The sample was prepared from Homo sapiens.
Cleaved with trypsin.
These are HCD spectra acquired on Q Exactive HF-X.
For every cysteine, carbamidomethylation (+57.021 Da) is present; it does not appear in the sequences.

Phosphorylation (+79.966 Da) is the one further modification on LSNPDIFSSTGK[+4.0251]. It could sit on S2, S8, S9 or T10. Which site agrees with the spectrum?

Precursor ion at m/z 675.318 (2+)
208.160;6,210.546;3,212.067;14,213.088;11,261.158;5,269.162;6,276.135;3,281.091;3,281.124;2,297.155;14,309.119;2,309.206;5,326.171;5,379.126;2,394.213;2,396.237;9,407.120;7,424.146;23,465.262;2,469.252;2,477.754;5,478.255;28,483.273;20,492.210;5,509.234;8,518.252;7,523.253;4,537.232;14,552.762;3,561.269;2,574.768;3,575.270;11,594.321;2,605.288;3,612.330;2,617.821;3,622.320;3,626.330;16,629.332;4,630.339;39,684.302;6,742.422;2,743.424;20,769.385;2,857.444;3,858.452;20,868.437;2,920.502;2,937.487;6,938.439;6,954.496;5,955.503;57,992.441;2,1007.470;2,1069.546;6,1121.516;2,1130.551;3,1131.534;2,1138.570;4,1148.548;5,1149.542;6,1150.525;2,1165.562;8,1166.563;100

Modified at S2: LS[+79.9663]NPDIFSSTGK[+4.0251]. Checked against y9^2 at 478.255, y6 at 630.339 and y9 at 955.503: S2 fits, no fit for S8. The ion evidence from y9^2 at 478.255, y6 at 630.339 and y9 at 955.503 matches a modified S2 and not a modification on S9. y9^2 at 478.255, y6 at 630.339 and y9 at 955.503 will fit S2 but will not fit T10.

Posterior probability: 99%
Ions assigned:
y9 955.503
y6 630.339
y9^2 478.255
y8 858.452
y7 743.424
y5 483.273
p-H3PO4^2 626.330
b3-H3PO4 297.155
int(PD) 213.088
y4 396.237
b5-H3PO4 509.234
y2 208.160
y10 1069.546
y9-H2O 937.487
y3 309.206
int(IF) 261.158
int(PDI) 326.171
y11-H3PO4 1138.570
b2 281.091
b6-H3PO4 622.320
y9-H2O^2 469.252
y6-H2O 612.330
y5-H2O 465.262
b4-H3PO4 394.213
b7-H3PO4 769.385